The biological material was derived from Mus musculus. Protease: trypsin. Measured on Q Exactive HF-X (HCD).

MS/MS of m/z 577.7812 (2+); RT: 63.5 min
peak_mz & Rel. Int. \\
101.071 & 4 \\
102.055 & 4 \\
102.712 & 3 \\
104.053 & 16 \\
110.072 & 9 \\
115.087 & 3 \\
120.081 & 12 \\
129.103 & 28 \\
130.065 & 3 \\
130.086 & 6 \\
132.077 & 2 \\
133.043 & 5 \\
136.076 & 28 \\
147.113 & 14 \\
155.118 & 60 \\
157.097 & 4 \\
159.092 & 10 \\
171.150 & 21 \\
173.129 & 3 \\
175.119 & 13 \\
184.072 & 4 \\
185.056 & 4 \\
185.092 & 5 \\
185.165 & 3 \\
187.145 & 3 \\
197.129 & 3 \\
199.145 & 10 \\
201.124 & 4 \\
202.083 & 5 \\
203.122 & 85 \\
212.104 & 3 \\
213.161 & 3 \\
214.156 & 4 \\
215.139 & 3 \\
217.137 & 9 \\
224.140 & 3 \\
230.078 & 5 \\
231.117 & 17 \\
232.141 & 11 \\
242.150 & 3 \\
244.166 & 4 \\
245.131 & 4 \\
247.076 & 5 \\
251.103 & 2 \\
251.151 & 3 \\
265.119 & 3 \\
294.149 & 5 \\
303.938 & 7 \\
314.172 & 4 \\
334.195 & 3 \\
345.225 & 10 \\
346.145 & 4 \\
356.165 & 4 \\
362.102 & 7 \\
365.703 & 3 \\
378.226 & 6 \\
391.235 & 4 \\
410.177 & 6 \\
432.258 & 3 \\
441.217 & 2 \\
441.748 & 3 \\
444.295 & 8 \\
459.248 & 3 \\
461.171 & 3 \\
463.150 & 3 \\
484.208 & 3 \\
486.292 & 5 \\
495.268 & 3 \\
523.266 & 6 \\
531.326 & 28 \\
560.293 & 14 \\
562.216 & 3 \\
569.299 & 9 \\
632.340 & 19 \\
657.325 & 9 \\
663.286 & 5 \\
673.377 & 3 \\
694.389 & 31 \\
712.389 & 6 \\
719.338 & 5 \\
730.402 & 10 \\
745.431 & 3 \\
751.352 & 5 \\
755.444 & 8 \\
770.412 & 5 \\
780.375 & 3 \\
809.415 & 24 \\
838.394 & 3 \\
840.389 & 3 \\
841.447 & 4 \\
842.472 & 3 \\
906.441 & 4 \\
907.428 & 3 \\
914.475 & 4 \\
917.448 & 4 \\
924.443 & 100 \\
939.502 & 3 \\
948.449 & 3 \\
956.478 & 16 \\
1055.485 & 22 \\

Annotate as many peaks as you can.
104.053 immonium M, 136.076 immonium Y, 175.119 y1, 185.165 int. VI-CO, 203.122 a2, 213.161 int. VI, 231.117 b2, 232.141 y2, 247.076 int. MD, 251.103 int. YS, 345.225 y3, 346.145 b3, 362.102 int. MDD, 444.295 y4, 461.171 b4, 531.326 y5, 694.389 y6, 809.415 y7, 906.441 y8-H2O, 924.443 y8, 1055.485 y9

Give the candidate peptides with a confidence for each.
VMDDYSVIGR
ID confidence: 0.99
Lower-ranked matches: none found

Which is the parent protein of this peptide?
Selenocysteine-specific elongation factor (Eefsec, Q9JHW4), residues 469 to 478.

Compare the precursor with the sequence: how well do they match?
Error in ppm: +3.5 (calculated m/z 577.7792).